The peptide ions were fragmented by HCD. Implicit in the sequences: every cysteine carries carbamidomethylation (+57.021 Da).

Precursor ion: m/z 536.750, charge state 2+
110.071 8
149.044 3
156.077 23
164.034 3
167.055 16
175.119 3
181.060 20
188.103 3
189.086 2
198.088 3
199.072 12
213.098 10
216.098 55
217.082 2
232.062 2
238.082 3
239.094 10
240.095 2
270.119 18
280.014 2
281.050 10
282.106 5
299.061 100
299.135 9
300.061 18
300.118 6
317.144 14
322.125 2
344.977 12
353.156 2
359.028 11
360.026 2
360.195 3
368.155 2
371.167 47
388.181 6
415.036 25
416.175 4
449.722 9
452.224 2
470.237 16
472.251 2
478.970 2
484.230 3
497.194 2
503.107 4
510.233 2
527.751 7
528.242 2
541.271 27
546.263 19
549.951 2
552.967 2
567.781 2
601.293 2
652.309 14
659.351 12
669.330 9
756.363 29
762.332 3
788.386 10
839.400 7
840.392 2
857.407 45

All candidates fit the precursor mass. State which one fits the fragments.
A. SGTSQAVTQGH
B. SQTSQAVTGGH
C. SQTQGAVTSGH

Choice B (SQTSQAVTGGH). Matching b and y ions: 3 for A, 11 for B and 6 for C.

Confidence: probable, 90%
Peaks accounted for:
216.10 → b2
371.17 → y4
857.41 → y9
756.36 → y8
541.27 → y6
156.08 → y1
270.12 → y3
470.24 → y5
317.14 → b3
652.31 → y7-NH3
199.07 → b2-NH3
213.10 → y2
299.14 → b3-H2O
669.33 → y7
110.07 → Imm-H
527.75 → precursor-H2O++
839.40 → y9-H2O
388.18 → internal-TSQA
300.12 → b3-NH3
198.09 → b2-H2O
484.23 → y10-H2O++
188.10 → a2
528.24 → precursor-NH3++
353.16 → y4-H2O
452.22 → y5-H2O
189.09 → internal-TS